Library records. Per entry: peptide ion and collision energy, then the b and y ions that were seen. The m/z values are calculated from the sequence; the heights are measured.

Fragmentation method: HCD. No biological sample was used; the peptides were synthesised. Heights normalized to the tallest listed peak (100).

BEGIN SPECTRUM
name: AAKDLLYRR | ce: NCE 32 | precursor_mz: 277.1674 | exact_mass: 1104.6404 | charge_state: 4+
775.435 [4] b7;
607.367 [10] y4;
494.283 [15] y3;
482.290 [9] y7++;
418.243 [42] y6++;
360.729 [67] y5++;
331.220 [4] y2;
304.187 [27] y4++;
247.645 [15] y3++;
175.119 [100] y1
END SPECTRUM

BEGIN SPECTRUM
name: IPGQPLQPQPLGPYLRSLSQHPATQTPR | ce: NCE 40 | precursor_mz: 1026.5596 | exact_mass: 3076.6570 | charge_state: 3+
1434.267 [8] y26++;
1341.727 [30] y24++;
1323.742 [6] b13;
1322.681 [12] y12;
1293.201 [5] y23++;
1236.659 [13] y22++;
1172.630 [100] y21++;
1124.103 [6] y20++;
1122.565 [5] y10;
1060.074 [39] y19++;
1035.533 [4] y9;
1011.548 [5] y18++;
955.006 [10] y17++;
926.495 [6] y16++;
907.474 [10] y8;
796.437 [4] y14++;
770.416 [37] y7;
734.420 [3] b7;
606.361 [4] b6;
602.326 [6] y5;
501.278 [4] y4;
493.277 [19] b5;
396.224 [28] b4;
373.219 [7] y3;
272.172 [21] y2;
268.166 [17] b3;
211.144 [48] b2;
175.119 [20] y1
END SPECTRUM

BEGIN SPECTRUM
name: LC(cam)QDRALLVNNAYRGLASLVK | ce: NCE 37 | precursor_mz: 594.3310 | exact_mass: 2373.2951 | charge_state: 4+
1305.727 [4] y12;
1191.684 [3] y11;
1069.582 [3] b9;
1008.526 [66] b18++;
1006.604 [3] y9;
970.514 [27] b8;
929.491 [25] b16++;
872.949 [21] b15++;
857.430 [49] b7;
815.986 [3] y15++;
759.444 [17] y14++;
754.411 [62] y20+++;
744.346 [43] b6;
743.404 [3] b20+++;
702.902 [24] y13++;
701.067 [39] y19+++;
687.440 [4] y7;
673.309 [8] b5;
658.381 [7] y18+++;
653.367 [37] y12++;
620.039 [6] y17+++;
596.346 [10] y11++;
539.324 [5] y10++;
517.334 [5] y5;
503.806 [2] y9++;
485.761 [3] b8++;
446.297 [5] y4;
429.219 [14] b7++;
372.677 [21] b6++;
359.265 [6] y3;
337.158 [10] b5++;
274.122 [20] b2;
246.181 [52] y2;
147.113 [100] y1
END SPECTRUM

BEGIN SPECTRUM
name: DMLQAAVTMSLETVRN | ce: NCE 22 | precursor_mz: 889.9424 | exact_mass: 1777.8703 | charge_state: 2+
1291.667 [30] y12;
1220.630 [31] y11;
1149.593 [48] y10;
1050.525 [100] y9;
949.477 [39] y8;
832.429 [18] y15++;
823.916 [38] b15++;
818.437 [50] y7;
766.909 [17] y14++;
731.405 [16] y6;
729.360 [62] b7;
710.367 [24] y13++;
630.292 [50] b6;
618.321 [28] y5;
559.254 [34] b5;
489.278 [31] y4;
488.217 [23] b4;
360.159 [24] b3;
289.162 [45] y2;
247.075 [17] b2;
133.061 [16] y1
END SPECTRUM

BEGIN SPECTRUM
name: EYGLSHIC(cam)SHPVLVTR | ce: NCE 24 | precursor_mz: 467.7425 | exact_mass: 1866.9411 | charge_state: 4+
703.372 [4] y12++;
684.440 [7] y6;
659.856 [3] y11++;
591.327 [7] y10++;
587.388 [1] y5;
580.307 [4] y15+++;
534.785 [4] y9++;
525.952 [100] y14+++;
506.945 [8] y13+++;
488.319 [6] y4;
469.250 [44] y12+++;
454.769 [1] y8++;
440.240 [7] y11+++;
411.253 [1] y7++;
375.235 [1] y3;
342.724 [12] y6++;
293.113 [1] b2;
276.167 [1] y2;
175.119 [1] y1
END SPECTRUM

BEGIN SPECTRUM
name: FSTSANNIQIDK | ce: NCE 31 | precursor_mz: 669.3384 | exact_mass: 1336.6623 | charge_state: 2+
1190.601 [35] y11;
1103.569 [70] y10;
1002.521 [91] y9;
915.489 [79] y8;
844.452 [93] y7;
835.394 [13] b8;
730.409 [41] y6;
722.310 [6] b7;
616.366 [26] y5;
595.804 [10] y11++;
552.288 [13] y10++;
503.282 [85] y4;
501.764 [10] y9++;
494.225 [8] b5;
375.224 [61] y3;
262.140 [100] y2;
235.108 [74] b2;
147.113 [68] y1
END SPECTRUM

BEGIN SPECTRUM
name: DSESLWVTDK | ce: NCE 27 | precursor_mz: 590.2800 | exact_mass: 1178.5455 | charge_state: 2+
977.494 [45] y8;
848.451 [100] y7;
761.419 [53] y6;
718.304 [6] b6;
648.335 [90] y5;
532.225 [6] b5;
489.251 [3] y8++;
462.256 [50] y4;
419.141 [14] b4;
381.213 [4] y6++;
363.187 [54] y3;
332.109 [14] b3;
262.140 [14] y2;
203.066 [38] b2;
147.113 [17] y1
END SPECTRUM